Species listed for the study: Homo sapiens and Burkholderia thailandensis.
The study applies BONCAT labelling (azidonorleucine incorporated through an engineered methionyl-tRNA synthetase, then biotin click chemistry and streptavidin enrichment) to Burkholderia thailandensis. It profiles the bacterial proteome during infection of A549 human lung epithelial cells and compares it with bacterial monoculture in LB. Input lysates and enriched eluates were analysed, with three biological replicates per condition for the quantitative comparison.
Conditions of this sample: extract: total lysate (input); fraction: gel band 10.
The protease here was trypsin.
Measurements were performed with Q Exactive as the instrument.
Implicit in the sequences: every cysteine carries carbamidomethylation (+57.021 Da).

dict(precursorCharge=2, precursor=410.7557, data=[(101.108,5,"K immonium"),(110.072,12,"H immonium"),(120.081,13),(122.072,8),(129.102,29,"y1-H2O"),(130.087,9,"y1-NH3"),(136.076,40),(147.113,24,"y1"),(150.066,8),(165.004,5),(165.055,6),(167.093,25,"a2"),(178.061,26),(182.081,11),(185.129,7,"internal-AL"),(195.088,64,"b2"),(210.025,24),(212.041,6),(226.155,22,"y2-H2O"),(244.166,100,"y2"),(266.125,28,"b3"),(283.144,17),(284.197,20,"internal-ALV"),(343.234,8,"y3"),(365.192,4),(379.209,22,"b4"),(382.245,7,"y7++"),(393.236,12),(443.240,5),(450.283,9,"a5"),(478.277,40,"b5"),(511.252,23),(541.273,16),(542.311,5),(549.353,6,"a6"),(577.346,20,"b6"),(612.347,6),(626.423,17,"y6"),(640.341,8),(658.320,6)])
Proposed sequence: GHALVVPK, probability 99%
Elemental formula: C38H65N11O9; Mass error: +0.2 ppm; Bonds covered: 7 of 7; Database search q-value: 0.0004; Source protein: Scavenger mRNA decapping enzyme C-term binding family protein (C7S16_6264, A0AAW9CLH6); Position in protein: 40-47; Taxon: Burkholderia thailandensis; Order not fixed by the main ion series: none